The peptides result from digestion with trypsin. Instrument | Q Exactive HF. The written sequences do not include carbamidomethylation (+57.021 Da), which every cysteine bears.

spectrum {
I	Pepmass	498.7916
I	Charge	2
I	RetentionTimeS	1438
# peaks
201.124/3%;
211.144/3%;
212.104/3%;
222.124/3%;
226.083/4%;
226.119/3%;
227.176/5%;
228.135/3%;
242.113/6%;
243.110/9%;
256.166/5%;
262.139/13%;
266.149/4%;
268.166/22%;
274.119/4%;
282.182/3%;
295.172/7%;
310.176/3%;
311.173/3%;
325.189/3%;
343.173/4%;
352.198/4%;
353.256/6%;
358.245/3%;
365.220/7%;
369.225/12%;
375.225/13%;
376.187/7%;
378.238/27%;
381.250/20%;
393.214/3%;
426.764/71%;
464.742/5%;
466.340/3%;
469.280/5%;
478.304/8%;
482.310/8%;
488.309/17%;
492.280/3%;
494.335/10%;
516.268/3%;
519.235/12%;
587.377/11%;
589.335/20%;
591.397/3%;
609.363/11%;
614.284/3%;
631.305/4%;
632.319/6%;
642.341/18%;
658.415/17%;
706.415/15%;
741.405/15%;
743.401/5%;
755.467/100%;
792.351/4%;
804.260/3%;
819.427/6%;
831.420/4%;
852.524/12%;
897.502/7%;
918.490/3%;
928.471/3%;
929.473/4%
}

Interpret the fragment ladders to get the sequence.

Since the precursor at m/z 498.7916 has charge 2+, its neutral mass is 995.569 Da.

y series from the C-terminal end, starting value H2O + H+ (19.018):
y2 262.139: +243.121 = perhaps D + K, or R + S (order unknown)
y3 375.225: +113.086 = L/I
y4 488.309: +113.084 = L/I
y5 587.377: +99.068 = V
y6 658.415: +71.038 = A
y7 755.467: +97.052 = P
y8 852.524: +97.057 = P
The last y ion falls 144.05 short of MH+, which corresponds to perhaps G + S (order unknown)

These steps get as far as {144.05}PPAVLL{243.121}, leaving the gaps open. L stands for leucine or isoleucine, which have the same mass.

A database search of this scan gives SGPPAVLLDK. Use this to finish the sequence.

144.05 = SG (calculated 144.053)
243.121 = DK (calculated 243.122)
Calculated mass 995.565 Da; observed 995.569 Da.

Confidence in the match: 99%
Peaks accounted for:
227.176 → internal-LL
242.113 → b3
262.139 → y2
266.149 → internal-PPA
268.166 → internal-PAV
365.220 → internal-PPAV
375.225 → y3
378.238 → y7^2+
381.250 → internal-PAVL
426.764 → y8^2+
478.304 → internal-PPAVL
488.309 → y4
494.335 → internal-PAVLL
587.377 → y5
609.363 → internal-PAVLLD
658.415 → y6
755.467 → y7
852.524 → y8